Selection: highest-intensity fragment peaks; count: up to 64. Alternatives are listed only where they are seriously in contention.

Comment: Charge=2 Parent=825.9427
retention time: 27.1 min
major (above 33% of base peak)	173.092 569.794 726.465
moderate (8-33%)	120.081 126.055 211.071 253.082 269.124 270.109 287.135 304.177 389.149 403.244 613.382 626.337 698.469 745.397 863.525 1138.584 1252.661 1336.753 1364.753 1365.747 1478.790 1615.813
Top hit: FRVPLLHC(cam)DLINPG
Confidence in the match: firm, 99%
Theoretical neutral mass: 1649.8712 Da | Mass error: -0.2 ppm | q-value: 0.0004 | Protein's organism: Homo sapiens | Measured neutral mass: 1649.871 Da | Cleavage: one end was not made by the enzyme | Residues whose order the peaks leave open: F1-R2, P4-L5, C8-D9, P13-G14
Peak identities: 120.081 is F immonium | 173.092 is y_2 | 269.124 is y_3-H2O | 270.109 is y_3-NH3 | 287.135 is y_3 | 304.177 is b_2 | 389.149 is C(cam)DL internal | 403.244 is b_3 | 569.794 is b_9++ | 613.382 is b_5 | 626.337 is b_10++ | 698.469 is a_6 | 726.465 is b_6 | 863.525 is b_7 | 1138.584 is b_9 | 1336.753 is a_11 | 1364.753 is b_11 | 1365.747 is b_11 M+1 | 1478.790 is b_12

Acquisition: Species: Homo sapiens. Sample details: material: neutrophil extracellular trap proteins (nuclease-released); treatment: PMA (phorbol 12-myristate 13-acetate); dose: 50 nM; time: 4 h stimulation; medium: RPMI 1640 with 2% human AB serum. Protein digestion was performed with trypsin. The measurements were made on Q Exactive.